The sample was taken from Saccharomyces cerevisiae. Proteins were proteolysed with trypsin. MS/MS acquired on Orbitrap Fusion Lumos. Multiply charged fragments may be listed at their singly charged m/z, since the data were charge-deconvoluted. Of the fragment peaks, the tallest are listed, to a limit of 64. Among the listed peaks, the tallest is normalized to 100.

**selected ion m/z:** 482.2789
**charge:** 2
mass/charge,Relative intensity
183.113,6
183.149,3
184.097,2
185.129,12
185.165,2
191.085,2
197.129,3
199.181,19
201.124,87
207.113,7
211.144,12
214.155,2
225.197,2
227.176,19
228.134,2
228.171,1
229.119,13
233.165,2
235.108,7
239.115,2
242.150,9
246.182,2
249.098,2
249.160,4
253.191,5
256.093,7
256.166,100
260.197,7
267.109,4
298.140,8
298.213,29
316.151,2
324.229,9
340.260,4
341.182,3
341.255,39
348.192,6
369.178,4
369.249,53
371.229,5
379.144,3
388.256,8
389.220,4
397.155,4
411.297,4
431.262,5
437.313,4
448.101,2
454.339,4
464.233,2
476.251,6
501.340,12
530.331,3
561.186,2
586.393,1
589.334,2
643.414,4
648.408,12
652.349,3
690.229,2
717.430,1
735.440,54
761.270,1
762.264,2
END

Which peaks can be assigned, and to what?
a2	201.12
b2	229.12
y2	260.20
b3-H2O	298.14
b3	316.15
internal-LSF	348.19
y3-NH3	371.23
y3	388.26
internal-FIQ	389.22
internal-SFIQ	476.25
y4	501.34
y5	648.41
y6-H2O	717.43
y6	735.44

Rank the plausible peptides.
  DLSFIQLK [0.99]

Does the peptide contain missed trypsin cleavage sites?
No, none.

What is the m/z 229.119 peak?
It is b2 at m/z 229.119: the first 2 residues (DL), charge 1+.